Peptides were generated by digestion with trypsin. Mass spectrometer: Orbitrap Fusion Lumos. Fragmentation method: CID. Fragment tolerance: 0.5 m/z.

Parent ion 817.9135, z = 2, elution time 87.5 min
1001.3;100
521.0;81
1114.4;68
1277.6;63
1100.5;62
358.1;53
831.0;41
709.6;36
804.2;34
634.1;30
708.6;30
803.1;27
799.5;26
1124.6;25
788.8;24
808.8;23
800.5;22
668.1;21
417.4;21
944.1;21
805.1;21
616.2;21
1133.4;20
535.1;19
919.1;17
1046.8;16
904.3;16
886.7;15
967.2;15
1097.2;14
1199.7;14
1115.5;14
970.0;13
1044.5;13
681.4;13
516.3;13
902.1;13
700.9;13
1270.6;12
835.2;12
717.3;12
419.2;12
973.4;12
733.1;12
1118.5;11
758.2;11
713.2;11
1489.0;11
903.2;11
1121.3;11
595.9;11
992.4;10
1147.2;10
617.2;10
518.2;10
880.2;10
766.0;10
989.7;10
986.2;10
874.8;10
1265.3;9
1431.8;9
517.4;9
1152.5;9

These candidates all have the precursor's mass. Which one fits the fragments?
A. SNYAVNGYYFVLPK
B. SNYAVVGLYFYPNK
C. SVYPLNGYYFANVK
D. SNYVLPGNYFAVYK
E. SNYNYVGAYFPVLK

Option B.

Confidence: confident
Peaks accounted for: y3 (358.1) | b5-NH3 (518.2) | y4 (521.0) | b5 (535.1) | b6-H2O (616.2) | b6 (634.1) | y5 (668.1) | y12++ (717.3) | b8 (804.2) | b8 isotope (805.1) | p-H2O++ (808.8) | y6 (831.0) | y7 (944.1) | b9 (967.2) | y8 (1001.3) | y9 (1100.5) | b10 (1114.4) | b10 isotope (1115.5) | y11 (1270.6) | b11 (1277.6)